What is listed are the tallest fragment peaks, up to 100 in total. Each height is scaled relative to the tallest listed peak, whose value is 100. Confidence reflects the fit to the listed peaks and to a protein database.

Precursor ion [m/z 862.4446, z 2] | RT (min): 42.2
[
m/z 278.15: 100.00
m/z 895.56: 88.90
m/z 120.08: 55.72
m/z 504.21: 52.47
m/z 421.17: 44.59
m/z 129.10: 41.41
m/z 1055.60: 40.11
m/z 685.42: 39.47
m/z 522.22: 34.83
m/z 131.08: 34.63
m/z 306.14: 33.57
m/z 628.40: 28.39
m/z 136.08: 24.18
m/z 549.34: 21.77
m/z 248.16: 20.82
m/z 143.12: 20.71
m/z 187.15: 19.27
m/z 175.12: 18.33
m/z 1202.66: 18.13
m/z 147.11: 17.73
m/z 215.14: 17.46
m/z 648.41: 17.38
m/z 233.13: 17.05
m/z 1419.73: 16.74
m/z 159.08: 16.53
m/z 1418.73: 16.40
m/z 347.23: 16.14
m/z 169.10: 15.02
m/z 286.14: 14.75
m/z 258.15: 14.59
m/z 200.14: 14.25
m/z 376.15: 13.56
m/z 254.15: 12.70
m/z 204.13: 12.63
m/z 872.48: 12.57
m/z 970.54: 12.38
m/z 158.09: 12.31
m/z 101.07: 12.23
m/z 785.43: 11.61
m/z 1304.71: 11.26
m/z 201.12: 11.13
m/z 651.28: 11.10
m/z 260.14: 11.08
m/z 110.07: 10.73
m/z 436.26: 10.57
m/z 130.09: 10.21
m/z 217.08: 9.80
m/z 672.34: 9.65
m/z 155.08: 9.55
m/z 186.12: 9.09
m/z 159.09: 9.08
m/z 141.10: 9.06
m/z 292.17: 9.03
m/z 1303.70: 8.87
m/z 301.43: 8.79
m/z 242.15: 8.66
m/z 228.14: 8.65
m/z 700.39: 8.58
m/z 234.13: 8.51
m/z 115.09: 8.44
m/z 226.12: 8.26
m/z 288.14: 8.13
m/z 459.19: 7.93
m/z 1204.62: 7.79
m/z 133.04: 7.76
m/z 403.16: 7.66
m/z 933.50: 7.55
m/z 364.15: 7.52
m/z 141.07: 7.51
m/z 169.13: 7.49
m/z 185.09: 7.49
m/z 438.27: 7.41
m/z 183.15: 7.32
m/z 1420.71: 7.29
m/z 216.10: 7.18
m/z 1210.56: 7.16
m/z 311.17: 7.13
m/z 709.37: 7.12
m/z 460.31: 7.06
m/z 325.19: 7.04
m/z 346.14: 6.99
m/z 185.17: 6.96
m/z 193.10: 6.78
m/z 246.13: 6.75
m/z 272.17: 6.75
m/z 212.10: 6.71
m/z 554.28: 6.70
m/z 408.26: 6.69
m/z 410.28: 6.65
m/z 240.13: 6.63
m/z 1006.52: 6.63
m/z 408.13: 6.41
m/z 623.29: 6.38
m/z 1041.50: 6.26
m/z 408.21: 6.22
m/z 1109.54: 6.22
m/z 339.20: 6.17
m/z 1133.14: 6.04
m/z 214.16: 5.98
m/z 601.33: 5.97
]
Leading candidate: [+57.0215]-TFDTFC[+57.0215]PLGPALVTK (85%)
Chemical formula: C79H122N18O23S
Mass error: +5.5 ppm
Matched intensity: 60%
Bond coverage: 12 of 14
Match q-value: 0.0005
Protein match: Fumarylacetoacetate hydrolase domain containing 2A (FAHD2A, A0A5F5PJB5)
Position in protein: 209-223
Taxon: Equus caballus
Order taken from the database: P7-L8, P10-A11
Peak identities: y1 +K 147.11, y2 +T 248.16, y3 +V 347.23, y4 +L 460.31, y6 +PA 628.40, y7 +G 685.42, y9 +PL 895.56, y10 +C[+57.0215] 1055.60, y11 +F 1202.66, y12 +T 1303.70, y13 +D 1418.73, b1 +[+57.0215]-T 159.08, b2 +F 306.14, b3 +D 421.17, b4 +T 522.22, y1-H2O 129.10, y1-NH3 130.09, b2-H2O 288.14, b3-H2O 403.16, b4-H2O 504.21, b5-H2O 651.28, a1 131.08, a2 278.15, int. PA-CO 141.10, int. GP 155.08, int. PA 169.10, int. VT 201.12, int. DT 217.08, int. GPA 226.12, int. LGPA 339.20, int. FDT-H2O 346.14, int. FDT 364.15, int. PLGPA 436.26, int. PLGPAL 549.34, imm. F 120.08, imm. C(cam) 133.04, y12+i 1304.71, y13+i 1419.73

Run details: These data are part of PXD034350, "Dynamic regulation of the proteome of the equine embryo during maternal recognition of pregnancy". Sample origin: Equus caballus. Recorded for this sample: material: embryo (conceptus). Proteolytic enzyme: trypsin. The spectra come from Q Exactive HF, and fragmentation was by HCD.